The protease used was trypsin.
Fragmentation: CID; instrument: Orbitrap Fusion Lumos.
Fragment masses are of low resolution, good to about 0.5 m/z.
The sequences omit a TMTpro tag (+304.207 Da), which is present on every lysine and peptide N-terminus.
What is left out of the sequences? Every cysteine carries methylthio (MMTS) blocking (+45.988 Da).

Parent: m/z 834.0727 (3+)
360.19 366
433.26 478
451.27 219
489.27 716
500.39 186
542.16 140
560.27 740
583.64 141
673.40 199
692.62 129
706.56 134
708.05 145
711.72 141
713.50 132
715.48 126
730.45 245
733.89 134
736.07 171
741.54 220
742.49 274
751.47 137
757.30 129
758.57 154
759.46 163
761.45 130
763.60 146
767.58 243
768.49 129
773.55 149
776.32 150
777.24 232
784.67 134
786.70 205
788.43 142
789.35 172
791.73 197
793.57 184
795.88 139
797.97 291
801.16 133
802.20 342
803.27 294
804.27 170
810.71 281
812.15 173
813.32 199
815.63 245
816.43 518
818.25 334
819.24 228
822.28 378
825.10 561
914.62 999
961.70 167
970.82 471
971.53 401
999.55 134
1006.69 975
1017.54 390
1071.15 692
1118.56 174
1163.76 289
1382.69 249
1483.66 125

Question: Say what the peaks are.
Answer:
360.19 y3 +GQR
489.27 y4 +E
560.27 y5 +A
673.40 y6 +L
802.20 y7 +E
1118.56 y10 +TSQ
791.73 y14++
433.26 b1 +Q
730.45 b4 +PTV
1382.69 b10
914.62 b14++
970.82 b15++ +L
1006.69 b16++ +A
1071.15 b17++ +E
1163.76 b19++ +GQ
713.50 b4-NH3
742.49 y13++ or b11++
999.55 b7-H2O or y9-H2O
1017.54 b7 or y9
1483.66 b11 or y13

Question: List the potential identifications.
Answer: QPTVTSVCSETSQELAEGQR
Probability correct: 99%

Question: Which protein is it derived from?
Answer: PDZ and LIM domain protein 5 (PDLIM5, Q96HC4), residues 206 to 225.

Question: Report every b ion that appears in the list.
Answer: b1, b4, b10, b14, b15, b16, b17 and b19.

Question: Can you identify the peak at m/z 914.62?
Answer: m/z 914.62 is b14++: the first 14 residues (QPTVTSVCSETSQE), charge 2+.

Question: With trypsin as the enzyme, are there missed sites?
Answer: No missed cleavages.